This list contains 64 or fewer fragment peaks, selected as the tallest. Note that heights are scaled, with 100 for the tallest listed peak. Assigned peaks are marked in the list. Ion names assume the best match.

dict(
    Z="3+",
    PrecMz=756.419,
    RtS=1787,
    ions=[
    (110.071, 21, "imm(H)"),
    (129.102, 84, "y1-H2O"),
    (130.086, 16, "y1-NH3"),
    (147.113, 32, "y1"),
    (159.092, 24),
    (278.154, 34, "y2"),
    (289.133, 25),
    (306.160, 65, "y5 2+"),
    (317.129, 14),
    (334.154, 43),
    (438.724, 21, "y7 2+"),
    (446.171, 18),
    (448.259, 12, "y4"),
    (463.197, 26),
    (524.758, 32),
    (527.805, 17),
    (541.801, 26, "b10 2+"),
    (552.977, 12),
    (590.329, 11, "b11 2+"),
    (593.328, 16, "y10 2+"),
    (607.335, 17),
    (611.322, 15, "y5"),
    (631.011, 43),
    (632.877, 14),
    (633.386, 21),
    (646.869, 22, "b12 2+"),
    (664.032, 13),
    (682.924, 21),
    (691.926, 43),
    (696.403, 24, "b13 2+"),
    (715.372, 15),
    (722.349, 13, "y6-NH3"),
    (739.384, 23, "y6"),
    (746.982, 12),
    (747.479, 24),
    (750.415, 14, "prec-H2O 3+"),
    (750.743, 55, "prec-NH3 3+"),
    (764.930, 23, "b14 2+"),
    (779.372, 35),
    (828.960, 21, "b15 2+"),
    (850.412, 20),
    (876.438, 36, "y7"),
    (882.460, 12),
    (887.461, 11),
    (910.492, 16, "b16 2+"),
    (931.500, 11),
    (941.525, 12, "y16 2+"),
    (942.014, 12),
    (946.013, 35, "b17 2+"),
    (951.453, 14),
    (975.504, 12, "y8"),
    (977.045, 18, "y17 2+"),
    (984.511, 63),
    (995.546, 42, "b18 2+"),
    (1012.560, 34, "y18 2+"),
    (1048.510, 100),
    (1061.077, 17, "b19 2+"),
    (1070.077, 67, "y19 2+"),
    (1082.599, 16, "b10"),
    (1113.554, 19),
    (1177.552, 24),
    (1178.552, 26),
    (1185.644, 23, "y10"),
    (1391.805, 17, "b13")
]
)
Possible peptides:
#1 KDAANALRELPLVHQYAVMK, probability 0.99
PTMs: none | Matched intensity: 53% | Cleavages seen: 14 of 19 | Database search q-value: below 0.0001 | Protein match: Redoxin domain protein (Amuc_0260, B2UMF4) | Residues: 703-722 | Protein's organism: Akkermansia muciniphila | Order taken from the database: N5-L10

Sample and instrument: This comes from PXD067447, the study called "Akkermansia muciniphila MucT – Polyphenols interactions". The sample material stems from Akkermansia muciniphila ATCC BAA-835. Recorded for this sample: strain: MucT (ATCC BAA-835); material: cells; medium: basal medium; treatment: vehicle control; time: 21 h. Protein digestion was performed with trypsin. Fragment spectra were generated by HCD and measured on Orbitrap Exploris 480.